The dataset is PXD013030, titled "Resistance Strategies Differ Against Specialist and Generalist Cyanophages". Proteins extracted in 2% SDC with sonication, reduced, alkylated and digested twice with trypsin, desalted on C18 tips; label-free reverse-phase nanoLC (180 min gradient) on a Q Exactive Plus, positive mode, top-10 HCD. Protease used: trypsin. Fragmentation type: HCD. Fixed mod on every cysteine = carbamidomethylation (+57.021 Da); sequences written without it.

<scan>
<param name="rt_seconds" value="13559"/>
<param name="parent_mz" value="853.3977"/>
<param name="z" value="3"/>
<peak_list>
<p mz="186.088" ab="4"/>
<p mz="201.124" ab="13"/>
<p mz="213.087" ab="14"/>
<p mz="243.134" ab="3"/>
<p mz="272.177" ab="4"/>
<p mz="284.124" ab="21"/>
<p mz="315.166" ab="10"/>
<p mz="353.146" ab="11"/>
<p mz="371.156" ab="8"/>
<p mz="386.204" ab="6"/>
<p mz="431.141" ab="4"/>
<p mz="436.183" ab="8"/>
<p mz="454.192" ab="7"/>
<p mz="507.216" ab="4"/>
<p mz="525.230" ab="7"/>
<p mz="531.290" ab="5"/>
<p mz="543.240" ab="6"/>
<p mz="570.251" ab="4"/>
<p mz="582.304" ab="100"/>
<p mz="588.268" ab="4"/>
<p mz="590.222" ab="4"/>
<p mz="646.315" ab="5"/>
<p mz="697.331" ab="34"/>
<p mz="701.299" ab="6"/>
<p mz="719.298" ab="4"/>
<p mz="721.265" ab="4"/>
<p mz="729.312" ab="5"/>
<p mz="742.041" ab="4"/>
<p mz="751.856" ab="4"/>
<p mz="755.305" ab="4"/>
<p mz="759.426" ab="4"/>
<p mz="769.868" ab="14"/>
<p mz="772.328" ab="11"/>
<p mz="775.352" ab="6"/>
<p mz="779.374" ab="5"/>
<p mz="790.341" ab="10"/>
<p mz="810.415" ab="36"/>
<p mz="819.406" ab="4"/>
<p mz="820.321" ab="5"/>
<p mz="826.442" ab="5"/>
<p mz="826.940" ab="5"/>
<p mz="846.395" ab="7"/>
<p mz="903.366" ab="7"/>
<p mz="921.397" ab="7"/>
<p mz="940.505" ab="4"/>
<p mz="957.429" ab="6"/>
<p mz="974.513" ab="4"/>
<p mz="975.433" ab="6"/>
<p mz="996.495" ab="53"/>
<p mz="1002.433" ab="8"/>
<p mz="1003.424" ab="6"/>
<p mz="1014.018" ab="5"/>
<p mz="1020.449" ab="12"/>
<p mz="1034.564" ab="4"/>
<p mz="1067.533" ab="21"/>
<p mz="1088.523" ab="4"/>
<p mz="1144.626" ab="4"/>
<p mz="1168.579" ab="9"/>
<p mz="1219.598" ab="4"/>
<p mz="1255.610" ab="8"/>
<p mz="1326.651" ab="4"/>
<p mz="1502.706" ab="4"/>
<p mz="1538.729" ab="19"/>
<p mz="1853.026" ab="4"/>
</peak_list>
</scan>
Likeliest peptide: SINASDMAMVPDASTAWIDPFYR
How sure: 99%
Not ruled out: none close
Mods: none; Formula: C113H168N28O36S2; Monoisotopic mass: 2557.1617 Da; Mass error: +3.7 ppm; Share of listed intensity explained: 72%; Bond coverage: 16 of 22; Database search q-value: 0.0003; Measured neutral mass: 2557.171 Da
Annotation:
ion	m/z
internal NA	186.088
b2	201.124
internal PD	213.087
internal PDA	284.124
b3	315.166
internal PDAS	371.156
b4	386.204
internal PDASTA	543.240
b6-H2O	570.251
y4	582.304
b6	588.268
y5	697.331
b7-H2O	701.299
b7	719.298
y13++	769.868
b8-H2O	772.328
b8	790.341
y6	810.415
y14++	819.406
b9-H2O	903.366
y7	996.495
b10-H2O	1002.433
b10-NH3	1003.424
b10	1020.449
y8	1067.533
y9	1168.579
y10	1255.610
y11	1326.651
y13	1538.729